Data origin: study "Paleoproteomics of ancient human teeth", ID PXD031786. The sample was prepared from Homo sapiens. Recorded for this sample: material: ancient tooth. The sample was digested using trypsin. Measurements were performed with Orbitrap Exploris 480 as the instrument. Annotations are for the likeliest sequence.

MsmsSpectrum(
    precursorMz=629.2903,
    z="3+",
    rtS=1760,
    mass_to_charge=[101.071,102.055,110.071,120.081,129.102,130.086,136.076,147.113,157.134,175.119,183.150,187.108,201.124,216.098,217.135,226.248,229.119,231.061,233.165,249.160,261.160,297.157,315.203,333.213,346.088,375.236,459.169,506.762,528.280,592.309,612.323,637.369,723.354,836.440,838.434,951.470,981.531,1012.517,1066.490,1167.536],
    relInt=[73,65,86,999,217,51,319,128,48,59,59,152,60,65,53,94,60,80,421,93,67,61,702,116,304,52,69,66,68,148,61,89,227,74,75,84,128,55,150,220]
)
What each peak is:
m/z 147.11: y1
m/z 333.21: y2
m/z 592.31: y4
m/z 723.35: y5
m/z 836.44: y6
m/z 951.47: y7
m/z 1066.49: y8
m/z 1167.54: y9
m/z 261.16: b2
m/z 129.10: y1-H2O
m/z 130.09: y1-NH3
m/z 315.20: y2-H2O
m/z 233.17: a2
m/z 201.12: LD-CO internal
m/z 229.12: LD internal
m/z 231.06: DD internal
m/z 346.09: DDD internal
m/z 459.17: LDDD internal
m/z 120.08: imm(F)
Peptide call: FLDDDLTDDIMC(+57.02)VK(+58.01)K - moderate, 75%
Precursor neutral mass: 1884.849 Da